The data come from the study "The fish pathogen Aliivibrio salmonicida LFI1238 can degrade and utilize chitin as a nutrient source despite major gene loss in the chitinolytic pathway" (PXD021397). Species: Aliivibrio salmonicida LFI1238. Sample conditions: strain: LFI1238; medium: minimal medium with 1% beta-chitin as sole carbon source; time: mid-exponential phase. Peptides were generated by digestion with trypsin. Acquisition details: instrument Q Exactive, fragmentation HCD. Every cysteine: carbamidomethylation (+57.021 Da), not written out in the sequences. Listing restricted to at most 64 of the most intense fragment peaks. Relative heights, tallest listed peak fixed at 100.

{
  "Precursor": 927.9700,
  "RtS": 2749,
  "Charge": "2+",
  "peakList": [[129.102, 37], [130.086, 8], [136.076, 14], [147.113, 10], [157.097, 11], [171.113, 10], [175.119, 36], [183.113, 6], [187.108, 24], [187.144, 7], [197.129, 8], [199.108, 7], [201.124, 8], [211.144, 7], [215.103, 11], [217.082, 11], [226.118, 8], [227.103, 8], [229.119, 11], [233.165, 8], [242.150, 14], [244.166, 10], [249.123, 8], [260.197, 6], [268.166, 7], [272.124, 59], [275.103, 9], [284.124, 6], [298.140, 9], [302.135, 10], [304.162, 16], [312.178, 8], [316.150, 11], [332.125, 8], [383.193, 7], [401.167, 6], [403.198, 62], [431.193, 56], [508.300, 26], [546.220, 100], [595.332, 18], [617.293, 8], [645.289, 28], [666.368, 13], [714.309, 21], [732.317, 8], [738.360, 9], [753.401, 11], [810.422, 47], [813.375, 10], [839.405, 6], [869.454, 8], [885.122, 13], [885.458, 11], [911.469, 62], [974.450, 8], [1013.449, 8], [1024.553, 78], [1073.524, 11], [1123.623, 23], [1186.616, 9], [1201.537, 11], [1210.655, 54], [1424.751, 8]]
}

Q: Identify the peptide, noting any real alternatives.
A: {"[Gln->pyro-Glu]-QYGVDVSVLTGSASPVHR": "99%"}

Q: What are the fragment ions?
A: 129.102 [int. GV-CO], 136.076 [imm. Y], 157.097 [int. GV], 175.119 [y1], 187.108 [int. VS], 197.129 [int. PV], 215.103 [int. VD], 272.124 [int. GVD], 275.103 [b2], 284.124 [int. DVS-H2O], 302.135 [int. DVS], 312.178 [y2], 332.125 [b3], 403.198 [a4], 431.193 [b4], 508.300 [y4], 546.220 [b5], 595.332 [y5], 617.293 [a6], 645.289 [b6], 666.368 [y6], 714.309 [b7-H2O], 732.317 [b7], 753.401 [y7], 810.422 [y8], 813.375 [b8-H2O], 911.469 [y9], 1024.553 [y10], 1123.623 [y11], 1210.655 [y12], 1424.751 [y14]

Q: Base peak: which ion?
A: The peak at m/z 546.220 comes from b5, that is, the first 5 residues (QYGVD), charge 1+.